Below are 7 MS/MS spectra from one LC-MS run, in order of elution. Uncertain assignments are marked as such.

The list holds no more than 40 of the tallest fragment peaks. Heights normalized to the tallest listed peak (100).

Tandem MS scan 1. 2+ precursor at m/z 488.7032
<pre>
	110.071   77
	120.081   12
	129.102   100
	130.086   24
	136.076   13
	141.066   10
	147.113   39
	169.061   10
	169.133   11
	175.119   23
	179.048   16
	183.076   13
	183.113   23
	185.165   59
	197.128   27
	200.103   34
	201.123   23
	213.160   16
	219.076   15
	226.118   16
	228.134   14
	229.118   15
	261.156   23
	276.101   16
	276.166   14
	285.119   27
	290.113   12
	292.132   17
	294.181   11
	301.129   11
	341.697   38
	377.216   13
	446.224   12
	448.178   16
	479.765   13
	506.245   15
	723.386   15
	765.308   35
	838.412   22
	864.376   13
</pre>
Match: EGNDLYHE
Est. probability: 35%
Ions assigned:
<pre>
	110.071   77 imm(H)
	120.081   12 unknown
	129.102   100 unknown
	130.086   24 unknown
	136.076   13 imm(Y)
	141.066   10 unknown
	147.113   39 unknown
	169.061   10 b(2)-H2O+
	169.133   11 unknown
	175.119   23 unknown
	179.048   16 unknown
	183.076   13 unknown
	183.113   23 unknown
	185.165   59 unknown
	197.128   27 unknown
	200.103   34 unknown
	201.123   23 unknown
	213.160   16 unknown
	219.076   15 unknown
	226.118   16 unknown
	228.134   14 unknown
	229.118   15 unknown
	261.156   23 unknown
	276.101   16 unknown
	276.166   14 unknown
	285.119   27 y(2)+
	290.113   12 unknown
	292.132   17 unknown
	294.181   11 unknown
	301.129   11 unknown
	341.697   38 unknown
	377.216   13 unknown
	446.224   12 unknown
	448.178   16 y(3)+
	479.765   13 unknown
	506.245   15 unknown
	723.386   15 unknown
	765.308   35 unknown
	838.412   22 unknown
	864.376   13 unknown
</pre>

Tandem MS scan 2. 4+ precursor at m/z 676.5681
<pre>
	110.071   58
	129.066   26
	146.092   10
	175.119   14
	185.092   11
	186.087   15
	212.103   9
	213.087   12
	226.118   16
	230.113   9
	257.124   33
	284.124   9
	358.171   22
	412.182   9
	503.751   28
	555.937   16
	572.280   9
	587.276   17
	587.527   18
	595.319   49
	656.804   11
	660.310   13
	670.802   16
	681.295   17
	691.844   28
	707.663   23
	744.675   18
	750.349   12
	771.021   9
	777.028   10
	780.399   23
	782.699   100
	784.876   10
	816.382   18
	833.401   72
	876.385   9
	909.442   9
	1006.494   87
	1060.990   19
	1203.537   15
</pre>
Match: AGQTPQGSSSHPGEPAAHPEGQPPPER
Est. probability: 75%
Ions assigned:
<pre>
	110.071   58 imm(H)
	129.066   26 b(2)+
	146.092   10 unknown
	175.119   14 y(1)+
	185.092   11 unknown
	186.087   15 internal-GQ
	212.103   9 internal-QT-H2O
	213.087   12 unknown
	226.118   16 internal-PQ
	230.113   9 internal-QT
	257.124   33 b(3)+
	284.124   9 internal-PGE
	358.171   22 b(4)+
	412.182   9 internal-PEGQ
	503.751   28 y(9)++
	555.937   16 y(16)+++
	572.280   9 y(10)++
	587.276   17 unknown
	587.527   18 unknown
	595.319   49 y(5)+
	656.804   11 unknown
	660.310   13 unknown
	670.802   16 unknown
	681.295   17 unknown
	691.844   28 y(13)++
	707.663   23 y(21)+++
	744.675   18 unknown
	750.349   12 y(22)+++
	771.021   9 unknown
	777.028   10 unknown
	780.399   23 y(7)+
	782.699   100 y(23)+++
	784.876   10 y(15)++
	816.382   18 y(24)+++
	833.401   72 y(16)++
	876.385   9 unknown
	909.442   9 y(8)+
	1006.494   87 y(9)+
	1060.990   19 y(21)++
	1203.537   15 unknown
</pre>

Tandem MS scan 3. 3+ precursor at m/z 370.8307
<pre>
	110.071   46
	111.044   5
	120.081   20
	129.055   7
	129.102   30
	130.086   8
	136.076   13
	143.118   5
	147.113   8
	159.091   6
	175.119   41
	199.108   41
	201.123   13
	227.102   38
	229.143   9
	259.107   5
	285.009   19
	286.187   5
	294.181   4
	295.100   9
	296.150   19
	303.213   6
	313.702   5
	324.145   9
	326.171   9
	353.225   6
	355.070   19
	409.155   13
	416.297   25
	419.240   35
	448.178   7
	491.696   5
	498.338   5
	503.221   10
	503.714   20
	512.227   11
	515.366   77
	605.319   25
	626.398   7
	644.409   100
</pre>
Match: SGKYDLDFK with a calcium ion in place of two protons (+37.947 Da) (unlocalised)
Est. probability: 55%
Ions assigned:
<pre>
	110.071   46 unknown
	111.044   5 unknown
	120.081   20 imm(F)
	129.055   7 unknown
	129.102   30 y(1)-H2O+
	130.086   8 y(1)-NH3+
	136.076   13 imm(Y)
	143.118   5 unknown
	147.113   8 y(1)+
	159.091   6 unknown
	175.119   41 unknown
	199.108   41 unknown
	201.123   13 unknown
	227.102   38 unknown
	229.143   9 unknown
	259.107   5 unknown
	285.009   19 unknown
	286.187   5 unknown
	294.181   4 y(2)+
	295.100   9 b(5)++
	296.150   19 unknown
	303.213   6 unknown
	313.702   5 unknown
	324.145   9 unknown
	326.171   9 unknown
	353.225   6 unknown
	355.070   19 unknown
	409.155   13 b(7)++
	416.297   25 unknown
	419.240   35 unknown
	448.178   7 unknown
	491.696   5 unknown
	498.338   5 unknown
	503.221   10 y(8)-H2O++
	503.714   20 y(8)-NH3++
	512.227   11 y(8)++
	515.366   77 unknown
	605.319   25 unknown
	626.398   7 unknown
	644.409   100 unknown
</pre>

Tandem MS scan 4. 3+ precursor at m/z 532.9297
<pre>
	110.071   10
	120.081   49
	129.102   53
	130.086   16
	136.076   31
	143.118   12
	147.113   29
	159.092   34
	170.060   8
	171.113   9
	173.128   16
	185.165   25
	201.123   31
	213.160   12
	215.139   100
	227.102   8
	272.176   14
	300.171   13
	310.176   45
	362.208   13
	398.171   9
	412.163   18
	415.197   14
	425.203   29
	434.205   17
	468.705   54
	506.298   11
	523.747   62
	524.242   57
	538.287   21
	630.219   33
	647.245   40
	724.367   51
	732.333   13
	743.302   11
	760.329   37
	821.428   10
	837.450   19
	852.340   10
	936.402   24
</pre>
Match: KC[Carbamidomethyl]DENILWLDYK
Est. probability: 99%
Monoisotopic mass: 1595.7654 Da
Ions assigned:
<pre>
	110.071   10 unknown
	120.081   49 unknown
	129.102   53 y(1)-H2O+
	130.086   16 y(1)-NH3+
	136.076   31 imm(Y)
	143.118   12 unknown
	147.113   29 y(1)+
	159.092   34 imm(W)
	170.060   8 unknown
	171.113   9 unknown
	173.128   16 unknown
	185.165   25 unknown
	201.123   31 unknown
	213.160   12 unknown
	215.139   100 unknown
	227.102   8 unknown
	272.176   14 unknown
	300.171   13 unknown
	310.176   45 y(2)+
	362.208   13 unknown
	398.171   9 unknown
	412.163   18 unknown
	415.197   14 internal-WLD
	425.203   29 y(3)+
	434.205   17 unknown
	468.705   54 unknown
	506.298   11 unknown
	523.747   62 unknown
	524.242   57 unknown
	538.287   21 y(4)+
	630.219   33 b(5)-NH3+
	647.245   40 b(5)+
	724.367   51 y(5)+
	732.333   13 a(6)+
	743.302   11 b(6)-NH3+
	760.329   37 b(6)+
	821.428   10 unknown
	837.450   19 y(6)+
	852.340   10 unknown
	936.402   24 unknown
</pre>

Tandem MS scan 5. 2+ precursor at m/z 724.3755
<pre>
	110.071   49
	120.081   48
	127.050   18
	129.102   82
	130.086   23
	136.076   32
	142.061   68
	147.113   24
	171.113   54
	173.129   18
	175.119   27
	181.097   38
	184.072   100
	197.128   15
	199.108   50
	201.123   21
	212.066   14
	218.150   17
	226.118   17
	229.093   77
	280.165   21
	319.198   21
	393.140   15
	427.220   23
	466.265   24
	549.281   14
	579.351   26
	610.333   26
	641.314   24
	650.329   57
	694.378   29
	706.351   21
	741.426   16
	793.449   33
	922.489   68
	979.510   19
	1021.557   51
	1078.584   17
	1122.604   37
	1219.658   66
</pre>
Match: no peptide assigned

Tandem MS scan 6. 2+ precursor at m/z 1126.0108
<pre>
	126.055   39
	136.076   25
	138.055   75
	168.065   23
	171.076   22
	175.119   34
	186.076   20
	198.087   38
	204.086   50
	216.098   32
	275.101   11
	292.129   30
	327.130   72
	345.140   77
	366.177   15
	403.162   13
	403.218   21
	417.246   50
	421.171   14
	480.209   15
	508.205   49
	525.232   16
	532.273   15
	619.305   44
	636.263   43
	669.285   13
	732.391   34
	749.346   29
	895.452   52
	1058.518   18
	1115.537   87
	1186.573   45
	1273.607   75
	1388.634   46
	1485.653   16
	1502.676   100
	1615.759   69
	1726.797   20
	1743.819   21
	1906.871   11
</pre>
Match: [Carbamidomethyl]-ASEYQLNDSAGYYLSDLER
Est. probability: 75%
Ions assigned:
<pre>
	126.055   39 unknown
	136.076   25 imm(Y)
	138.055   75 unknown
	168.065   23 unknown
	171.076   22 unknown
	175.119   34 y(1)+
	186.076   20 unknown
	198.087   38 b(2)-H2O+
	204.086   50 unknown
	216.098   32 b(2)+
	275.101   11 unknown
	292.129   30 internal-YQ
	327.130   72 b(3)-H2O+
	345.140   77 b(3)+
	366.177   15 unknown
	403.162   13 internal-EYQ-H2O
	403.218   21 unknown
	417.246   50 y(3)+
	421.171   14 internal-EYQ
	480.209   15 a(4)+
	508.205   49 b(4)+
	525.232   16 unknown
	532.273   15 y(4)+
	619.305   44 y(5)+
	636.263   43 b(5)+
	669.285   13 unknown
	732.391   34 y(6)+
	749.346   29 b(6)+
	895.452   52 y(7)+
	1058.518   18 y(8)+
	1115.537   87 y(9)+
	1186.573   45 y(10)+
	1273.607   75 y(11)+
	1388.634   46 y(12)+
	1485.653   16 y(13)-NH3+
	1502.676   100 y(13)+
	1615.759   69 y(14)+
	1726.797   20 y(15)-NH3+
	1743.819   21 y(15)+
	1906.871   11 y(16)+
</pre>

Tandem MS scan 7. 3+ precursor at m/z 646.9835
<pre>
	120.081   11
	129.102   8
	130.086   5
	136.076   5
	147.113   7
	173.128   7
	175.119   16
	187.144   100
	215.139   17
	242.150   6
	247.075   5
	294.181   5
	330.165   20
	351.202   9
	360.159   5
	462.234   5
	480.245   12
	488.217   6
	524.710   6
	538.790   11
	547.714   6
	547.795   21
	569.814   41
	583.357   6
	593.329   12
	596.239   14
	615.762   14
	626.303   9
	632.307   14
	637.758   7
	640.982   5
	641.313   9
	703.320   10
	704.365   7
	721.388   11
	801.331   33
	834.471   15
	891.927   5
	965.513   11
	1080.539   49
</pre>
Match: no peptide assigned

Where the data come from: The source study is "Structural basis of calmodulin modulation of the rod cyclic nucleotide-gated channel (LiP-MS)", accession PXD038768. Source organism: Bos taurus. Recorded for this sample: material: rod outer segment membranes. Digestion protease: trypsin. Acquired on Orbitrap Exploris 480 with HCD.